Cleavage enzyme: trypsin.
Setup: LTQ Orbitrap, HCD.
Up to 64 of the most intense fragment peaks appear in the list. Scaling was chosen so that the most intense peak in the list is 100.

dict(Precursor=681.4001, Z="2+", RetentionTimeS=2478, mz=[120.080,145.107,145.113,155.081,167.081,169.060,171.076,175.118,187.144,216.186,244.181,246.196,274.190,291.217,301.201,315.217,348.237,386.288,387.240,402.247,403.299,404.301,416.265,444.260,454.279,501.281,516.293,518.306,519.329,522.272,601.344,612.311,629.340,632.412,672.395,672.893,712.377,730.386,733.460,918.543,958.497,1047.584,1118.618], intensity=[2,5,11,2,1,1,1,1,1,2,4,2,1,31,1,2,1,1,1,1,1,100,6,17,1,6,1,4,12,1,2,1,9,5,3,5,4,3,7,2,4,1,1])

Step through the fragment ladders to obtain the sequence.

Precursor m/z 681.4001, charge 2+, neutral mass 1360.786 Da.

y ladder as read from the C-terminus, with water plus a proton (19.018) as the base:
y1 291.217: +272.199 = K(+144.10)
y2 404.301: +113.084 = L/I
y3 519.329: +115.028 = D
y4 632.412: +113.083 = L/I
y5 733.460: +101.048 = T
y7 918.543: +185.083 = maybe A + N, or G + Q; order not shown
y8 1047.584: +129.041 = E
y9 1118.618: +71.034 = A
Interval from the last y ion to the full peptide (MH+): 243.17 = V with the terminal +144.10

b ladder (N-terminus first), start = proton (1.007):
b1 244.181: +243.174 = V with the terminal +144.10
b2 315.217: +71.036 = A
b3 444.260: +129.043 = E
b4 501.281: +57.021 = G
b5 629.340: +128.059 = Q
b6 730.386: +101.046 = T
b8 958.497: +228.111 = maybe D + L/I, or E + V, or M + P; order not shown
Mass difference, last b ion to MH+ minus H2O: 385.29 = maybe K(+144.10) + L/I; order not shown

The matching sequence is (itraq4)-VAEGQTLDLK(itraq4), which has a calculated mass of 1360.781 Da. The mass differences alone cannot distinguish L from I.

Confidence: 0.99
Fragment matches:
216.186 a1
244.181 b1
274.190 y1-NH3
291.217 y1
315.217 b2
386.288 y2-H2O
404.301 y2
416.265 a3
444.260 b3
501.281 b4
519.329 y3
601.344 a5
612.311 b5-NH3
629.340 b5
632.412 y4
672.395 p-H2O^2+
672.893 p-NH3^2+
712.377 b6-H2O
730.386 b6
733.460 y5
918.543 y7
958.497 b8
1047.584 y8
1118.618 y9